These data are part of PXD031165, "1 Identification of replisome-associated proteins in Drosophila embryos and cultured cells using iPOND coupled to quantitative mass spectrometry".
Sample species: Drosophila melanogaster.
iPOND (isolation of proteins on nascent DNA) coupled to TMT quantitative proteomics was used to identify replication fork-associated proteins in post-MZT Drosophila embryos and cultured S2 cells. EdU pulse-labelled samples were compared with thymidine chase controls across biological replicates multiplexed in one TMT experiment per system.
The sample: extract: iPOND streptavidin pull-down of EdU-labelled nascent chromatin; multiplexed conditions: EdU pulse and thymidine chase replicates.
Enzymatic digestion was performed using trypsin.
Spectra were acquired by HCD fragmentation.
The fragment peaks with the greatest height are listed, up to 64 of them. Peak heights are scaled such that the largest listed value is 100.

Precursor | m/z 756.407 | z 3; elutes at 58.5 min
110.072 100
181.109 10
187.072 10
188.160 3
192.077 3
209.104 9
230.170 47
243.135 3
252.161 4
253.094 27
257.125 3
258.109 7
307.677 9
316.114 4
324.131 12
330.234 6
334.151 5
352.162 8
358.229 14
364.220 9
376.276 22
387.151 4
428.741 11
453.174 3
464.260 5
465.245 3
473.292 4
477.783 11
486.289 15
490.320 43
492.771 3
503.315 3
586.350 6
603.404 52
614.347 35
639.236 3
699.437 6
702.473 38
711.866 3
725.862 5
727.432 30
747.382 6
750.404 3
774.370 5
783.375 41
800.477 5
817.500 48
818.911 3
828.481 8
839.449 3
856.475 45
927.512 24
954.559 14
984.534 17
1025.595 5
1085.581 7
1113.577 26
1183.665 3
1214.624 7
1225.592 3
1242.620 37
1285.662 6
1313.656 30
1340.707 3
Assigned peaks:
376.276	y1
490.320	y2
603.404	y3
702.473	y4
817.500	y5
954.559	y6
477.783	y6(2+)
1025.595	y7
1340.707	y10
358.229	b1
486.289	b2
614.347	b3
727.432	b4
856.475	b5
927.512	b6
984.534	b7
1113.577	b8
1242.620	b9
1313.656	b10
725.862	b11(2+)
783.375	b12(2+)
473.292	y2-NH3
800.477	y5-NH3
839.449	b5-NH3
1225.592	b9-NH3
774.370	b12-H2O(2+)
330.234	a1
586.350	a3
699.437	a4
828.481	a5
1085.581	a8
1214.624	a9
1285.662	a10
750.404	p-H2O(3+)
181.109	internal AH-CO
187.072	internal GE
209.104	internal AH
243.135	internal LE
253.094	internal HD
257.125	internal QQ
258.109	internal EAG
316.114	internal GEE
324.131	internal AHD
352.162	internal HDV
387.151	internal EAGE
453.174	internal EAHD
465.245	internal HDVL
110.072	imm(H)
230.170	tag ion
Best match: [TMT6plex]-QQQLEAGEEAHDVLNK[TMT6plex] (99%)
PTMs: a TMT 6/10/11-plex tag on the N-terminus and a TMT 6/10/11-plex tag on K16
Calculated monoisotopic mass: 2266.1959 Da
Explained intensity: 92%
Cleavages seen: 15 of 15
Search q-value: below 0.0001
From protein: Large ribosomal subunit protein mL43 (mRpL43, Q9W1L1)
Protein positions: 173-188
Organism: Drosophila melanogaster